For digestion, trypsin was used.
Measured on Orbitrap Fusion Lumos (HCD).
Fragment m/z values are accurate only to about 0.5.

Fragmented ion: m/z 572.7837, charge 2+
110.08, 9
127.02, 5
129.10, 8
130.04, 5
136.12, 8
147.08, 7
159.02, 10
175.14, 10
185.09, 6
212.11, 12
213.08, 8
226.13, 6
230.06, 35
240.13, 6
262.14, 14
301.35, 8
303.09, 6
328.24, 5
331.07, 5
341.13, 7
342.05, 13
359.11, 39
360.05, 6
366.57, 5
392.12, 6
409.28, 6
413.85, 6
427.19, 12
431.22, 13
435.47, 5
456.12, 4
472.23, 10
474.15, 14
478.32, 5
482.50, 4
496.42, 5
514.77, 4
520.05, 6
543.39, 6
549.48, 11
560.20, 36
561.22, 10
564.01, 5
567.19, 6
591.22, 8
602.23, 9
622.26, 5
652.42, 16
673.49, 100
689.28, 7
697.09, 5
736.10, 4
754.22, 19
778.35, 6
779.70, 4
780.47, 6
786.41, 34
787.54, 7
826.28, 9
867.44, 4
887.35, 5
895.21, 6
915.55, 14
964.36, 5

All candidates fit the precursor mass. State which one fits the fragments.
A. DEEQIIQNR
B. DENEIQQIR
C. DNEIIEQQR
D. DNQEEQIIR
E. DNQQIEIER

Answer: C, DNEIIEQQR. Matched ions (b and y): 2 for A, 4 for B, 11 for C, 5 for D and 5 for E.

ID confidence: 0.99
Assigned peaks: 175.14 is y1 | 303.09 is y2 | 431.22 is y3 | 560.20 is y4 | 673.49 is y5 | 786.41 is y6 | 915.55 is y7 | 230.06 is b2 | 359.11 is b3 | 472.23 is b4 | 212.11 is b2-18 | 341.13 is b3-18 | 342.05 is b3-17 | 567.19 is b5-18 | 331.07 is a3 | 360.05 is b3+i | 561.22 is y4+i | 787.54 is y6+i